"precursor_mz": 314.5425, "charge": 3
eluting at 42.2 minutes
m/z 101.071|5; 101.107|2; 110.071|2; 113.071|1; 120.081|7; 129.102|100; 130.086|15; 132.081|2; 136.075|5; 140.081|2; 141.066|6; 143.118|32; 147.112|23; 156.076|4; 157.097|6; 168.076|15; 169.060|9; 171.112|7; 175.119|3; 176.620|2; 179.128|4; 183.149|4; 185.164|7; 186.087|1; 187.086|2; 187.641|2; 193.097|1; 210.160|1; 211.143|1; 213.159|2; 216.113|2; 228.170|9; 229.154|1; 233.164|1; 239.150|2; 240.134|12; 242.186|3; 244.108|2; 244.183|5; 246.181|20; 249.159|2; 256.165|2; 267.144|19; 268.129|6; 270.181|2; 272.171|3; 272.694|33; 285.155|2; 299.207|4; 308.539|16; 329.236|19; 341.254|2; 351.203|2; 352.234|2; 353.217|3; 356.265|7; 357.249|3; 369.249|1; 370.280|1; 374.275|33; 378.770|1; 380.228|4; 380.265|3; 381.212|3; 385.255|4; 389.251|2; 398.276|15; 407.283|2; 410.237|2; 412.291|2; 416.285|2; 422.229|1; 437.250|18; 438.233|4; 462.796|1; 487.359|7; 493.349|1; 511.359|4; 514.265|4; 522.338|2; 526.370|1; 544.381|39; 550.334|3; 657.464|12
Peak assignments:
* 129.102 = y(1)-H2O+
* 544.381 = y(5)+
* 374.275 = y(3)+
* 272.694 = y(5)++
* 143.118 = int LG-CO
* 147.112 = y(1)+
* 246.181 = y(2)+
* 267.144 = b(3)-H2O+
* 329.236 = y(6)++
* 437.250 = b(5)-H2O+
* 308.539 = p-H2O+++
* 168.076 = b(2)-H2O+
* 130.086 = y(1)-NH3+
* 398.276 = int GIKV
* 657.464 = y(6)+
* 228.170 = y(2)-H2O+
* 169.060 = b(2)-NH3+
* 487.359 = y(4)+
* 356.265 = y(3)-H2O+
* 171.112 = int LG
* 185.164 = int VL-CO
* 157.097 = int GV
* 268.129 = b(3)-NH3+
* 244.183 = y(4)++
* 101.071 = a(1)+
* 179.128 = y(3)-NH3++
* 438.233 = b(5)-NH3+
* 380.228 = b(4)-H2O+
* 299.207 = int GIK
* 357.249 = y(3)-NH3+
* 242.186 = int IK
* 381.212 = b(4)-NH3+
* 550.334 = b(6)-H2O+
* 285.155 = b(3)+
* 187.641 = y(3)++
* 412.291 = int LGIK
* 341.254 = int IKV
* 213.159 = int VL
* 270.181 = int GVL
* 389.251 = b(8)-H2O++
* 407.283 = y(8)++
* 101.107 = imm. K
* 186.087 = b(2)+
* 229.154 = y(2)-NH3+
* 378.770 = y(7)++
Hits:
1. QGVLGIKVK (confidence 99%)
Modifications: none
Elemental formula: C43H80N12O11
Theoretical neutral mass: 940.6070 Da
Explained intensity: 84%
Bond coverage: 8 of 8
Source protein: Small ribosomal subunit protein uS3 (RPS3, P23396)
Location: 179-187
Species: Homo sapiens
Order not shown by the fragments: none

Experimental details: Sample source (organism): Homo sapiens. Recorded for this sample: method: strong cation exchange fractionation; extract: strong cation exchange peptide fraction; fraction: SCX fraction X. Cleaved with trypsin. Spectra were acquired by HCD fragmentation.